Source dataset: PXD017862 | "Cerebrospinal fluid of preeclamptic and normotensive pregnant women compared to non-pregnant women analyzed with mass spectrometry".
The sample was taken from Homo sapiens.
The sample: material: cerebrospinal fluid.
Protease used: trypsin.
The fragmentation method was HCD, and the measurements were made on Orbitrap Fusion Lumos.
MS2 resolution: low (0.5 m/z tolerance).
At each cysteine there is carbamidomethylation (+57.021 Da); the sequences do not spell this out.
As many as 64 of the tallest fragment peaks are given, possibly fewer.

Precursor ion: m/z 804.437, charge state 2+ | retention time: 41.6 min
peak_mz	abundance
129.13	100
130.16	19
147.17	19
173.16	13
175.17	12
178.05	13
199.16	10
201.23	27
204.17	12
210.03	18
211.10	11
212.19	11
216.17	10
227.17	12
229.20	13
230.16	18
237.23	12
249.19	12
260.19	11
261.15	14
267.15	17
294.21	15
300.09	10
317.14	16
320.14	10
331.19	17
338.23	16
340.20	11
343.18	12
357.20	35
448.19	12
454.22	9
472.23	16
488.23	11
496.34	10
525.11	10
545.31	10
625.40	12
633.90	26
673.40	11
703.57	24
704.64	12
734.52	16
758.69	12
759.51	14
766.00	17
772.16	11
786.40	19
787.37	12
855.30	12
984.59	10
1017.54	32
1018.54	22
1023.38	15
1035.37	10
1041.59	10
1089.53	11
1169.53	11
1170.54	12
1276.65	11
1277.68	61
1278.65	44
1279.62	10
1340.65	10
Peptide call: TTKPYPADIVVQ[Deamidated]FK, probability 95%
Modified residues: deamidation on Q12
Molecular formula: C76H118N16O22
Theoretical neutral mass: 1606.8607 Da
Explained intensity: 35%
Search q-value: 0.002
Protein's organism: Homo sapiens
Neutral mass: 1606.859 Da
Stretches of unproven order: P4-Y5, P6-A7, I9-Q12
Annotated peaks:
147.17	y1 +K
294.21	y2 +F
734.52	y6
1017.54	y9 +PAD
1277.68	y11 +PY
703.57	y12²⁺ +K
331.19	b3 +TTK
759.51	b7
129.13	y1-H2O
175.17	a2
1018.54	y9 13C
1278.65	y11 13C